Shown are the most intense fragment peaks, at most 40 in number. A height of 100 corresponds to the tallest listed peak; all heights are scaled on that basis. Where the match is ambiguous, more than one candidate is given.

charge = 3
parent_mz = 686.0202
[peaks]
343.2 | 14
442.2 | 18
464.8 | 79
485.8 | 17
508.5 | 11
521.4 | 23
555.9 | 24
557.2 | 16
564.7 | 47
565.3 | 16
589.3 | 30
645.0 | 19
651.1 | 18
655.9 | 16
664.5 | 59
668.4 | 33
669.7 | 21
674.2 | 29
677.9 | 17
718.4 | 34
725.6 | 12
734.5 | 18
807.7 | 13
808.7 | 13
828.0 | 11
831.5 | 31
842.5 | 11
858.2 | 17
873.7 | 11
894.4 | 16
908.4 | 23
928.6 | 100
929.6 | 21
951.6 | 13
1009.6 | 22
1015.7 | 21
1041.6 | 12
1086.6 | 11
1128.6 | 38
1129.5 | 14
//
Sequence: K(+8.01)QYEVGEQASPIEFVTGR(+10.01) (99%)
Mods: a heavy SILAC label on K1 and a heavy SILAC label on R18 | Chemical formula: C78[13C]12H140N18[15N]6O30 | Monoisotopic mass: 2055.0392 Da | Bond coverage: 10 of 17 | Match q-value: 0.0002 | Source protein: GTP diphosphokinase (NWMN_0876, A0A0H3KBW0) | Location: 27-44 | Order not shown by the fragments: K1-E7, G17-R18
Peak assignments: 343.2 -> y3; 442.2 -> y4; 464.8 -> y8++; 485.8 -> b8++; 508.5 -> y9++; 521.4 -> b9++; 555.9 -> b10-H2O++; 564.7 -> b10++; 589.3 -> y5; 718.4 -> y6; 725.6 -> b13-H2O++; 734.5 -> b13++; 831.5 -> y7; 842.5 -> b7; 908.4 -> b16++; 928.6 -> y8; 929.6 -> y8 M+1; 951.6 -> y17-H2O++; 1015.7 -> y9; 1041.6 -> b9; 1086.6 -> y10; 1128.6 -> b10; 1129.5 -> b10 M+1

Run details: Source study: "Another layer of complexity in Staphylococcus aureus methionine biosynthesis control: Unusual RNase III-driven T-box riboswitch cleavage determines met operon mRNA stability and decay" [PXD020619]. The sample derives from Staphylococcus aureus subsp. aureus str. Newman. Proteolysis: trypsin. Fragments were measured at unit resolution, so match them within 0.5 m/z.